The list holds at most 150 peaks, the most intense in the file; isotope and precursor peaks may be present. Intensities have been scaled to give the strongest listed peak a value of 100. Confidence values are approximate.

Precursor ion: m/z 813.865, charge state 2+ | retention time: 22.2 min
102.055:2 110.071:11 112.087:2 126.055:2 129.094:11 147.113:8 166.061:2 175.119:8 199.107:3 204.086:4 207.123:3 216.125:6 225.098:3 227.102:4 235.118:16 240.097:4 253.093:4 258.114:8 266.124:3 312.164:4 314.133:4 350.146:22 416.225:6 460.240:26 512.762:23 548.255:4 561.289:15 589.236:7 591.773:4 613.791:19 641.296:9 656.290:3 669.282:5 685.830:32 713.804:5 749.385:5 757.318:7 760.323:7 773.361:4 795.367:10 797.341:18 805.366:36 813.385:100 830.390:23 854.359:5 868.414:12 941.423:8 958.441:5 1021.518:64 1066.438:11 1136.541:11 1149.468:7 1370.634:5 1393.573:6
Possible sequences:
  LSDESHQGPDTPESK (very high)
PTMs: none; Monoisotopic mass: 1625.7169 Da; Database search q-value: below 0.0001
Fragment annotation:
| m/z | ion |
|---|---|
| 805.366 | parent-NH3(2+) |
| 460.240 | y4 |
| 830.390 | y8 |
| 797.341 | b7 |
| 561.289 | y5 |
| 1066.438 | b10 |
| 110.071 | Imm-H |
| 941.423 | y9-NH3 |
| 147.113 | y1 |
| 1149.468 | b11-H2O |
| 757.318 | y14(2+) |
| 1393.573 | b13 |
| 958.441 | y9 |
| 669.282 | b6 |
| 854.359 | b8 |
| 713.804 | y13(2+) |
| 773.361 | y7 |
| 591.773 | y11(2+) |
| 548.255 | y10(2+) |
| 314.133 | PDT internal |
| 656.290 | y12(2+) |
| 102.055 | Imm-E |

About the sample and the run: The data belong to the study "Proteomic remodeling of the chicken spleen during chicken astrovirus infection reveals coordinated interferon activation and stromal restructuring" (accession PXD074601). Material from Gallus gallus was analysed. The sample: strain: specific-pathogen-free White Leghorn; material: spleen; time: 4 days post-infection. Proteolysis: trypsin. Analysis was carried out on Q Exactive.